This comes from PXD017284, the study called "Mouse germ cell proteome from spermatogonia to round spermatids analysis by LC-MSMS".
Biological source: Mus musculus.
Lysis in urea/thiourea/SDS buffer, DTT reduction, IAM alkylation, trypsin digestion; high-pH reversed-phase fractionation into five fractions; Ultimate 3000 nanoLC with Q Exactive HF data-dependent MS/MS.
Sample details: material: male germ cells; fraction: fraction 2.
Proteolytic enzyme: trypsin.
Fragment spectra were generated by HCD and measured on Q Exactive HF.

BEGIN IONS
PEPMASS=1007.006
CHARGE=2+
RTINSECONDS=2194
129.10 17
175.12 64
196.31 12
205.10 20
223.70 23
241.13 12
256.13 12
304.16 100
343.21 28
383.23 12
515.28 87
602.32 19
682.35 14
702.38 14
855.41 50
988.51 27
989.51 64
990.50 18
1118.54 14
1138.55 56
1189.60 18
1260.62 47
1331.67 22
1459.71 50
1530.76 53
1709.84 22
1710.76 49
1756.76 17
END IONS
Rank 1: KGPEAAGAAAAQQGGYEIPAR, probability 90%
Calculated mass: 2012.0076 Da | Intensity explained: 35% | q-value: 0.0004
Fragment annotation:
| m/z | ion |
|---|---|
| 175.12 | y1 |
| 343.21 | y3 |
| 682.35 | b8 |
| 990.50 | y9 |
| 1118.54 | y10 |
| 1189.60 | y11 |
| 1260.62 | y12 |
| 1331.67 | y13 |
| 1459.71 | y15 |
| 1530.76 | y16 |